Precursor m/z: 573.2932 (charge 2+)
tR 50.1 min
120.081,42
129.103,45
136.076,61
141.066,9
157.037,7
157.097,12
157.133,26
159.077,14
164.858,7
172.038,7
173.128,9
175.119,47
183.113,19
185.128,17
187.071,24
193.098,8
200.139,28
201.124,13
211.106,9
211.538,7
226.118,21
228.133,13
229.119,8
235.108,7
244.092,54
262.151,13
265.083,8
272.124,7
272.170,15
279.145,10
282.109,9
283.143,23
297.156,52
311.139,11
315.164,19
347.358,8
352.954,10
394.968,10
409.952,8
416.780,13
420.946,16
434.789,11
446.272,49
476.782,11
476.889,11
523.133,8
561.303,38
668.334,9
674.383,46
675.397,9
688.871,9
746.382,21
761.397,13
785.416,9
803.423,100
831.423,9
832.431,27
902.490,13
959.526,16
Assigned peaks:
- 159.077: a2
- 175.119: y1
- 187.071: b2
- 244.092: b3
- 262.151: y2
- 272.124: internal-DGV
- 446.272: y4
- 561.303: y5
- 674.383: y6
- 785.416: y7-H2O
- 803.423: y7
- 902.490: y8
- 959.526: y9
Candidate sequences:
1. ADGVEIDAISR - very high
Formula: C47H80N14O19
Mass error: -0.5 ppm
Explained intensity: 37%
Cleavages seen: 8 of 10
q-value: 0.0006
Source protein: Choline/carnitine acyltransferase domain-containing protein (PTSG_03270, F2U4P9)
Residues: 659-669
Taxon: Salpingoeca rosetta

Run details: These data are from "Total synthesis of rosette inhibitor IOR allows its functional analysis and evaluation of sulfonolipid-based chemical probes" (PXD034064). Proteolysis was carried out with trypsin.